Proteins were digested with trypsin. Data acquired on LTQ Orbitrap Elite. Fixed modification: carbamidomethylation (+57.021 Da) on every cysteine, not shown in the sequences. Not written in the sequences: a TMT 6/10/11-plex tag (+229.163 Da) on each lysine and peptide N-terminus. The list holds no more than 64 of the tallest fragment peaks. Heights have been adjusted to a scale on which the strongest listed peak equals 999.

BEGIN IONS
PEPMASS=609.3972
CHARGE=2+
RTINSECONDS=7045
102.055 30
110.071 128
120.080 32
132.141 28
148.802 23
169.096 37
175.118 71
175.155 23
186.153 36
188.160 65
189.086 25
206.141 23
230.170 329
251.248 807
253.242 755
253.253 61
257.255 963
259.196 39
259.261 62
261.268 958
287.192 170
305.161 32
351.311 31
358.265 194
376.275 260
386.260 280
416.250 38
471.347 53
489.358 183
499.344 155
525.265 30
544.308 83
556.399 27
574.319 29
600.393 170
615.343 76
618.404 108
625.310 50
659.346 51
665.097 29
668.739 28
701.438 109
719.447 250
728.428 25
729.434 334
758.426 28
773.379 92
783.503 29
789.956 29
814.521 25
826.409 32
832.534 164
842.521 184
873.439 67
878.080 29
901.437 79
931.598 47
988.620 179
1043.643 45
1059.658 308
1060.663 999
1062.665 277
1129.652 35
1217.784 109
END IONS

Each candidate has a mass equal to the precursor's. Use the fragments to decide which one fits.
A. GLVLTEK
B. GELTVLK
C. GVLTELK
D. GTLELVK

Candidate C.

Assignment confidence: 99%
Assignments: {"immonium E": 102.055, "cleaved tag": 230.170, "a1": 259.196, "b1": 287.192, "a2": 358.265, "y1": 376.275, "b2": 386.260, "a3": 471.347, "y2": 489.358, "b3": 499.344, "b4": 600.393, "y3": 618.404, "y4-H2O": 701.438, "y4": 719.447, "b5": 729.434, "y5-H2O": 814.521, "y5": 832.534, "b6": 842.521, "y6": 931.598, "precursor": 1217.784}